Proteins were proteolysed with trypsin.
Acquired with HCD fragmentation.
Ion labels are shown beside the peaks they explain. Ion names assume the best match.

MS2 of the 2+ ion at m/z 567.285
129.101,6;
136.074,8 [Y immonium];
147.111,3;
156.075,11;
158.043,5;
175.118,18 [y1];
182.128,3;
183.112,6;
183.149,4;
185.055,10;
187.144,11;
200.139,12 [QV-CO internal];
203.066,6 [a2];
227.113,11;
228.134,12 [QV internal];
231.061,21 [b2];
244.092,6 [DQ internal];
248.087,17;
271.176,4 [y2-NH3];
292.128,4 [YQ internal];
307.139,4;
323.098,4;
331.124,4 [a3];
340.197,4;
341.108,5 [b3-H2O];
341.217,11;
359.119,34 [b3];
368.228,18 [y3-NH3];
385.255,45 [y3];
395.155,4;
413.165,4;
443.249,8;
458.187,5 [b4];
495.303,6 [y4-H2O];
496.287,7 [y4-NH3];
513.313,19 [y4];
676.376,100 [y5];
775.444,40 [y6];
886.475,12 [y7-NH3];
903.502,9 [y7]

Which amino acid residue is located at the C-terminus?
Arginine, symbol R.

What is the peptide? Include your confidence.
N[Deamidated]DQVYQPLR
Certainty: 0.99
Runners-up: n/a

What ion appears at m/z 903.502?
Peak at m/z 903.502, assigned y7: the last 7 residues (QVYQPLR), charge 1+.

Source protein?
T-cell surface glycoprotein CD3 delta chain (CD3D, P04234), residues 145 to 153.